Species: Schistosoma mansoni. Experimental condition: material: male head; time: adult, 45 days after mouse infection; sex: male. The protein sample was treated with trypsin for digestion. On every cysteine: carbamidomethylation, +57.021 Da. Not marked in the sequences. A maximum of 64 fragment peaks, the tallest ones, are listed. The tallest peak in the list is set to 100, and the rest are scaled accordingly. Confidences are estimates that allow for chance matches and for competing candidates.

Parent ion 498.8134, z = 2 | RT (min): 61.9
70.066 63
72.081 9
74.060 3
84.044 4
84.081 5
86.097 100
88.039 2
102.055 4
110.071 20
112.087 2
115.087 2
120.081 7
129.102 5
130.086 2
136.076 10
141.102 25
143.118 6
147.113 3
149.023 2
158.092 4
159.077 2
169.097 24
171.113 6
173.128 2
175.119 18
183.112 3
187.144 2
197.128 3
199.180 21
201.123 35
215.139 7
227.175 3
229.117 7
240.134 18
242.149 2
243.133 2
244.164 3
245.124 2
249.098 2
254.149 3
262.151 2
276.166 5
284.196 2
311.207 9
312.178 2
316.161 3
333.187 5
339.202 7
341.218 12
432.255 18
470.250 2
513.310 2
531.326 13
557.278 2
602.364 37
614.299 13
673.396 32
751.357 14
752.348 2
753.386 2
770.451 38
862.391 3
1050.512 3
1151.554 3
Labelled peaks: 175.119 y1; 262.151 y2; 333.187 y3; 432.255 y4; 531.326 y5; 602.364 y6; 673.396 y7; 770.451 y8; 227.175 b2; 158.092 y1-NH3; 245.124 y2-NH3; 316.161 y3-NH3; 513.310 y5-H2O; 199.180 a2; 141.102 internal-PA-CO; 143.118 internal-AV-CO; 159.077 internal-AS; 169.097 internal-PA; 171.113 internal-AV; 240.134 internal-PAA; 242.149 internal-AAV; 339.202 internal-PAAV; 341.218 internal-AAVV; 70.066 imm. P; 72.081 imm. V; 86.097 imm. L/I; 112.087 imm. R-NH3
Assignment: LLPAAVVASR (confident, 99%)
Modifications: none
Molecular formula: C45H81N13O12
Precursor error: -0.5 ppm
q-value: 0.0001
Measured neutral mass: 995.612 Da
Likely also present: DLLTGLEHGSGTHR (3+), giving 229.117 b2; 312.178 y2; 470.250 y4; 557.278 y5; 614.299 y6; 751.357 y7; 1050.512 y10; 1151.554 y11